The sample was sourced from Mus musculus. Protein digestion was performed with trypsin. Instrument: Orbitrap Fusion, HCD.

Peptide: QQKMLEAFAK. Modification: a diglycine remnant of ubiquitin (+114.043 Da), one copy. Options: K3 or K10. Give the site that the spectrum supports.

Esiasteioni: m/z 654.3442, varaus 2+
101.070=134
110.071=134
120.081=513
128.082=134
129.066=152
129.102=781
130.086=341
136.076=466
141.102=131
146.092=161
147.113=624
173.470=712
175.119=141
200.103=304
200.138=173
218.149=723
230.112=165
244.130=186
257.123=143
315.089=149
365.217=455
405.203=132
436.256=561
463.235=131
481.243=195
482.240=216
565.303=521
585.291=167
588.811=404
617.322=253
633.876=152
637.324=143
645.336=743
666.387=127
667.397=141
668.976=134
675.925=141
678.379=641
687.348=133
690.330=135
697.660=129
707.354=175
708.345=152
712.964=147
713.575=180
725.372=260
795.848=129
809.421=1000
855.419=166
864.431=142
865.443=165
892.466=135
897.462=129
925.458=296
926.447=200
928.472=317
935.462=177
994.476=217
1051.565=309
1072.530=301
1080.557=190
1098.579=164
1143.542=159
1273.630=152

The location is K3: QQK(+114.04)MLEAFAK. y2+ at 218.149, y6+ at 678.379 and y7+ at 809.421: consistent with K3, not with K10.

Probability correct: 0.99
Peak annotations:
- 809.421: y7+
- 129.102: y1-H2O+
- 645.336: precursor-H2O++
- 218.149: y2+
- 678.379: y6+
- 147.113: y1+
- 436.256: y4+
- 565.303: y5+
- 120.081: imm(F)
- 365.217: y3+
- 130.086: y1-NH3+
- 1051.565: y8+
- 1072.530: b8-H2O+
- 925.458: b7-H2O+
- 725.372: b5-H2O+
- 482.240: b3-NH3+
- 926.447: b7-NH3+
- 481.243: b3-H2O+
- 200.138: y2-H2O+
- 1143.542: b9-H2O+
- 257.123: b2+
- 101.070: a1+
- 463.235: b7-H2O++